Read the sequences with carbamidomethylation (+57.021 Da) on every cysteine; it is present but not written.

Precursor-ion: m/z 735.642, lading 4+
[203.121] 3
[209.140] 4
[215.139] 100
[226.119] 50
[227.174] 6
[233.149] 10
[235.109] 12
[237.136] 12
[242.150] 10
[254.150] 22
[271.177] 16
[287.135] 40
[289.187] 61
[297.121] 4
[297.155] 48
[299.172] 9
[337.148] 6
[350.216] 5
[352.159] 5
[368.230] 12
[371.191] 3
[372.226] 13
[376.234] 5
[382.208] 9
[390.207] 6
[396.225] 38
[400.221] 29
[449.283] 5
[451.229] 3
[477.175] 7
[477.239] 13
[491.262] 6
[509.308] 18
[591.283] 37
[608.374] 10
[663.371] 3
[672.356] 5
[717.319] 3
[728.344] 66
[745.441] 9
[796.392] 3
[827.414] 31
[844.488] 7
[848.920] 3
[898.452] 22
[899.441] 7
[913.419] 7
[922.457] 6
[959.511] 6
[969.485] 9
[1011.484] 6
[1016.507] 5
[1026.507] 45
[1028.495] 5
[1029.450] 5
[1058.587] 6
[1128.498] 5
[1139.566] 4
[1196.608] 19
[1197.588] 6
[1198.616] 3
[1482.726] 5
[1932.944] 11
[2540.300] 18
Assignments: y4 = 390.207 | y5 = 477.239 | y6 = 591.283 | y7 = 728.344 | y8 = 827.414 | y9 = 898.452 | y10 = 969.485 | y11 = 1026.507 | y13 = 1196.608 | y16 = 1482.726 | y18 2+ = 848.920 | y20 = 1932.944 | y21 2+ = 1016.507 | y26 = 2540.300 | b2 = 215.139 | b4 = 400.221 | y6-H2O 2+ = 287.135 | b3-H2O = 254.150 | b4-H2O = 382.208 | a4 = 372.226 | int(VH-CO) = 209.140 | int(QP) = 226.119 | int(VH) = 237.136 | int(LGA) = 242.150 | int(PQA) = 297.155 | int(QAV) = 299.172 | int(IVH) = 350.216 | int(HVD) = 352.159 | int(VDVG) = 371.191 | int(PQAV) = 396.225 | int(VIVH) = 449.283 | int(VHVD) = 451.229 | int(PQAVI) = 509.308 | int(PQAVIV) = 608.374
Suggested sequence: LTGQPQAVIVHVDVGTQGLGAAVHNSSAGR 99%
Matched intensity: 75% | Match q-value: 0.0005 | From protein: Pyruvate decarboxylase (SMACR_04539, A0A8S8ZR47) | Organism: Sordaria macrospora

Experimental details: Material from Sordaria macrospora was analysed. Sample details: material: mycelium, biotin affinity-enriched proteins; medium: Biomalt maize medium. The proteins were cleaved with trypsin. The instrument in this experiment was Q Exactive HF. Charge deconvolution was applied to those fragments whose charge was readable.